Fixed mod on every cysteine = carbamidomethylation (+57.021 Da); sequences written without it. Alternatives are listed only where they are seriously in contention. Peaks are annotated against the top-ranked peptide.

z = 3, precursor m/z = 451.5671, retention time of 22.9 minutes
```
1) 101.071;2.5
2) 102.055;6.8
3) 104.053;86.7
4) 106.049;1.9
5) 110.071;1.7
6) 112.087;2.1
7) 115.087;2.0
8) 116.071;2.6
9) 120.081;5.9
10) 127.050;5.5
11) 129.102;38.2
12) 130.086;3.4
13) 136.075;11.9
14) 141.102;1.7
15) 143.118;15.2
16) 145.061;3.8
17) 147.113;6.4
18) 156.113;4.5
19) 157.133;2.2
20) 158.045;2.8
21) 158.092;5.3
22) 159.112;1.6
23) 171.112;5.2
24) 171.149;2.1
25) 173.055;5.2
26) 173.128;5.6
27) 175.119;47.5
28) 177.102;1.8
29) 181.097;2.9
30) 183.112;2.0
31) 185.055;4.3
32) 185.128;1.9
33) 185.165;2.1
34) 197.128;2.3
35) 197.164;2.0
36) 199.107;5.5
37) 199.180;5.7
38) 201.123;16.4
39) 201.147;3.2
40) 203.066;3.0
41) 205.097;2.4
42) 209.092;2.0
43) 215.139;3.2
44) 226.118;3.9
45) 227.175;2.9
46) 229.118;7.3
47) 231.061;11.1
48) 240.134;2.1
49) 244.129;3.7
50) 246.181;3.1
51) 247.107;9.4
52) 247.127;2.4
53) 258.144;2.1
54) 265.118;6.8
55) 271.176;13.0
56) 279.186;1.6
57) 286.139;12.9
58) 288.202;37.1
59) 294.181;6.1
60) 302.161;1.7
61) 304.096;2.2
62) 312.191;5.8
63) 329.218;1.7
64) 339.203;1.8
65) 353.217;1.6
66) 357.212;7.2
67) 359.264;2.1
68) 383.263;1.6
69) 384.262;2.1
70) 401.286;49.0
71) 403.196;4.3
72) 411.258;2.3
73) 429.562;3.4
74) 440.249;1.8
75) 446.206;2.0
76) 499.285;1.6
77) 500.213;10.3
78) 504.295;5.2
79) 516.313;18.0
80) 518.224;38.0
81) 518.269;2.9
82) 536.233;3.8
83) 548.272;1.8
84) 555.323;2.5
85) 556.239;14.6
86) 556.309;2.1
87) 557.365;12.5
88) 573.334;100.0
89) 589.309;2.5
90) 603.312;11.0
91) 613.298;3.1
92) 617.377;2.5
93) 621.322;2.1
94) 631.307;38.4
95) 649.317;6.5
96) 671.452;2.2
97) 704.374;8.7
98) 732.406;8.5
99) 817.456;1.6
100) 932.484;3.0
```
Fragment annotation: a1 102.055, imm(M) 104.053, imm(R-NH3) 112.087, imm(Y) 136.075, int(GD-CO) 145.061, y1-NH3 158.092, int(GD) 173.055, y1 175.119, int(II-CO) 199.180, int(DL-CO) 201.123, y3++ 201.147, int(II) 227.175, int(DL) 229.118, int(KD) 244.129, a2 265.118, y2-NH3 271.176, int(GDI) 286.139, y2 288.202, int(MGD) 304.096, int(KDL) 357.212, y3-NH3 384.262, y3 401.286, b3-H2O 403.196, y4-NH3 499.285, y4 516.313, b4-H2O 518.224, b4 536.233, y5-H2O 555.323, y5-NH3 556.309, y5 573.334, a5 621.322, b5-H2O 631.307, b5 649.317, y6 704.374, y7 817.456, y8 932.484
Top hit: EYKDLMGDIIR
ID confidence: firm
Mods: none
Calculated mass: 1351.6806 Da
Precursor error: -0.8 ppm
Explained intensity: 66%
Bonds covered: 8 of 10
Protein match: Dihydropteroate synthase (Cthe_2581, A3DIK2)
Protein's organism: Acetivibrio thermocellus
Measured neutral mass: 1351.679 Da

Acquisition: The protease here was trypsin. Fragmentation by HCD; spectra measured on Q Exactive.